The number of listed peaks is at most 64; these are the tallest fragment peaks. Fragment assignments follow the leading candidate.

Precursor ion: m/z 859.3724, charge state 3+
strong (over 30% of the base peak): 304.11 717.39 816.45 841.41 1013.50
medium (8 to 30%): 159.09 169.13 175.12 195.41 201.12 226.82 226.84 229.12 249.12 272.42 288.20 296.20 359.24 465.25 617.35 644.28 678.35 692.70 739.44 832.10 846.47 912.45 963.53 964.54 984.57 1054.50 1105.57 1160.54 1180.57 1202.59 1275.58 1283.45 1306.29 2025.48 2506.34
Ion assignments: y1 175.12, y2 288.20, y3 359.24, y7 717.39, y8 816.45, y9 963.53, y11 1180.57, b11 1283.45, b6-H2O 644.28
ID: C(cam)FGPSIC(cam)C(cam)GDELGC(cam)FVGTAEALR
Confidence: 0.90
PTMs: carbamidomethylation on C1, carbamidomethylation on C7, carbamidomethylation on C8 and carbamidomethylation on C14 | Mass error: -0.4 ppm | Share of listed intensity explained: 34% | Neutral mass: 2575.095 Da

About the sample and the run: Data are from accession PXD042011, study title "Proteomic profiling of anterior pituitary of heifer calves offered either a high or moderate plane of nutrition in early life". Source species: Bos taurus. The study asks how an enhanced plane of nutrition in early life affects the anterior pituitary proteome of heifer calves. Calves were fed a high or moderate plane of nutrition from 3 to 21 weeks of age. Anterior pituitary tissue was then harvested for label-free proteomics. Recorded for this sample: material: anterior pituitary; time: 21 weeks of age. Peptides were produced with trypsin as the protease. Acquisition details: instrument Q Exactive HF, fragmentation HCD.